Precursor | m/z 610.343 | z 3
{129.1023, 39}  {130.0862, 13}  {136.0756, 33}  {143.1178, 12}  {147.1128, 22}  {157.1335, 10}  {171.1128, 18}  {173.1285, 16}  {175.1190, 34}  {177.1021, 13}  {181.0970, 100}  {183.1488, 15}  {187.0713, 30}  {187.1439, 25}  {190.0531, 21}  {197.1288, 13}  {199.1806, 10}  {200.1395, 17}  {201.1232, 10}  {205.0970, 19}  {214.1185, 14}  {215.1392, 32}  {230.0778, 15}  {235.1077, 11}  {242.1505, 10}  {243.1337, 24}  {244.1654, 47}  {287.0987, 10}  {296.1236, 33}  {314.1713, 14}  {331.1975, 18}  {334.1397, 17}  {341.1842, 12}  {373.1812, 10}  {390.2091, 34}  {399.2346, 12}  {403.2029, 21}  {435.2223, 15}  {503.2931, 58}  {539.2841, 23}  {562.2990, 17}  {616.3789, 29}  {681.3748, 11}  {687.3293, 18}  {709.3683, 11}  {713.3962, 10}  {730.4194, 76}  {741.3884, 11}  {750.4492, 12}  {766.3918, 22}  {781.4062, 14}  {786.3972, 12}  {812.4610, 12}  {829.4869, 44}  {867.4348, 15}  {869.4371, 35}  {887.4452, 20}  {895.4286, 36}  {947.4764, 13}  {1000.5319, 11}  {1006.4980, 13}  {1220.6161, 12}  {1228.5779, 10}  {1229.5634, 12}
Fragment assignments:
* 175.1190 = y1+
* 390.2091 = y3+
* 503.2931 = y4+
* 616.3789 = y5+
* 730.4194 = y6+
* 829.4869 = y7+
* 687.3293 = b6+
* 786.3972 = b7+
* 887.4452 = b8+
* 1000.5319 = b9+
* 373.1812 = y3-NH3+
* 713.3962 = y6-NH3+
* 812.4610 = y7-NH3+
* 869.4371 = b8-H2O+
* 435.2223 = b8-H2O++
Proposed sequence: [+57.0215]-TKGVDEVTIVNILTNR [30%] or TK[+57.0215]GVDEVTIVNILTNR [25%] or something unlisted [45%]

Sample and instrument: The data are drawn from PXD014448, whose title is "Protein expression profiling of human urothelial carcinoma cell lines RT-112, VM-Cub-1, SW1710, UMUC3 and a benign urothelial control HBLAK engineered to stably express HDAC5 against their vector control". Biological source: Homo sapiens. The sample: strain: VM-CUB-1; material: cultured cells; genotype: empty vector control; health: urothelial carcinoma; medium: DMEM GlutaMAX with 10% fetal calf serum. Digestion was done with trypsin. For these measurements the instrument was Q Exactive and fragmentation was done by HCD.